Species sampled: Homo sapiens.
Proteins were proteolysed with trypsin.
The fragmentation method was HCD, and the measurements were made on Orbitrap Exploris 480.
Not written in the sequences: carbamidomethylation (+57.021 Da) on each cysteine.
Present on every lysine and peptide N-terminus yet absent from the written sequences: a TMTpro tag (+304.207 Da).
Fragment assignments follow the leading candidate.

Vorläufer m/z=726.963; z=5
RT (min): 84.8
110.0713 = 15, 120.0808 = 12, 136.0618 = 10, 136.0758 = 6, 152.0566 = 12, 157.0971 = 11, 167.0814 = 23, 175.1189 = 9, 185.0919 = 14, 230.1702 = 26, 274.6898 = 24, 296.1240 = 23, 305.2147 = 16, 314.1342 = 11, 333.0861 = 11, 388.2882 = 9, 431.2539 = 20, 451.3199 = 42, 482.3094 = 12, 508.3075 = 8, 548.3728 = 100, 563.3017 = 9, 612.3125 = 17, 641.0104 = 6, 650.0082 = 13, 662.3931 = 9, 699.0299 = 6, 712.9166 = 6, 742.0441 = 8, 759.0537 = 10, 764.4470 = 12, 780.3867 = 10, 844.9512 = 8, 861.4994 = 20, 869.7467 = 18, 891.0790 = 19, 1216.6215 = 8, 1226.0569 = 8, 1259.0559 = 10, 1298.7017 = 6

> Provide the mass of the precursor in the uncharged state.
(m/z − 1.00728) × 5 = 3629.779 Da.

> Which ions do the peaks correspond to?
120.0808 → immonium F
136.0758 → immonium Y
157.0971 → PS-CO internal
167.0814 → PS-H2O internal
185.0919 → PS internal
274.6898 → y2++
296.1240 → PSE-H2O internal
305.2147 → whole tag
314.1342 → PSE internal
333.0861 → DCG internal
431.2539 → y5++
451.3199 → y1+
508.3075 → b3++
548.3728 → y2+
563.3017 → b9+++
612.3125 → b10+++
650.0082 → b11+++
699.0299 → b12+++
742.0441 → b13+++
764.4470 → y4+
780.3867 → b14+++
861.4994 → y5+
891.0790 → b17+++

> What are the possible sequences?
YKDSAQRDDM(+15.99)IFEDCGDVPSEPK
Assignment confidence: 0.99

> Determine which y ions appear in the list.
y1, y2, y4 and y5.

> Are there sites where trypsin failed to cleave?
Yes; the enzyme missed 2, after K2 and R7.

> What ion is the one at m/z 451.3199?
m/z 451.3199 is assigned as y1+, that is, the last residue (K), charge 1+.

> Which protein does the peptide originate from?
Sodium/potassium-transporting ATPase subunit beta-1 (ATP1B1, P05026), residues 112 to 134.